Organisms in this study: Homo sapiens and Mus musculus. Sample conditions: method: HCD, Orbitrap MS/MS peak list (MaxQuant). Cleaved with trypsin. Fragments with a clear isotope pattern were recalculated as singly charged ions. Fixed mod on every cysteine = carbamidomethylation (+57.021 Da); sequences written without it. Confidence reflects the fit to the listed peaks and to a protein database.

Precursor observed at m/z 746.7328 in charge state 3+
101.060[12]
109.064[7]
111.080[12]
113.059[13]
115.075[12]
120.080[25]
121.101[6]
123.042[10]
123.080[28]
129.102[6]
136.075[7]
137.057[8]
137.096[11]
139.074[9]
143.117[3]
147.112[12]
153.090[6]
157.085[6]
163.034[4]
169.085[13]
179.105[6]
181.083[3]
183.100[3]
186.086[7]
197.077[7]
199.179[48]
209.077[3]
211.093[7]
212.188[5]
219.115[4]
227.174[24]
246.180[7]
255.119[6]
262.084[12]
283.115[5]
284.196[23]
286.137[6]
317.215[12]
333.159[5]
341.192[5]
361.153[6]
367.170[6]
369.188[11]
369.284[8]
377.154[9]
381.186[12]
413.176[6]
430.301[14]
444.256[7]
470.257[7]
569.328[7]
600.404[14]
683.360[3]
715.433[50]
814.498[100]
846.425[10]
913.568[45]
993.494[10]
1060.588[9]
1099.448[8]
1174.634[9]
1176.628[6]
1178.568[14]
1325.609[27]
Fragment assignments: 147.112: y1+ +K | 246.180: y2+ +V | 317.215: y3+ +A | 430.301: y4+ +L | 600.404: y6+ +AV | 715.433: y7+ +D | 814.498: y8+ +V | 913.568: y9+ +V | 1060.588: y10+ +M[Oxidation] | 1174.634: y11+ +N | 227.174: b2+ +II | 284.196: b3+ +G | 683.360: b7+ | 846.425: b8+ +Y | 993.494: b9+ +F | 1178.568: b11+ +AN | 1325.609: b12+ +M[Oxidation] | 129.102: y1-H2O+ | 199.179: a2+ | 186.086: AN internal | 262.084: NM[Oxidation] internal | 286.137: VDA internal | 361.153: NM[Oxidation]V internal | 120.080: imm. F | 136.075: imm. Y
First choice: IIGINGDYFANM[Oxidation]VVDAVLAVK, very strong
Mods: oxidation on M12
Calculated monoisotopic mass: 2237.1766 Da
Precursor error: -0.0 ppm
Matched intensity: 62%
From protein: T-complex protein 1 subunit alpha (Tcp1, P11983)
Measured neutral mass: 2237.177 Da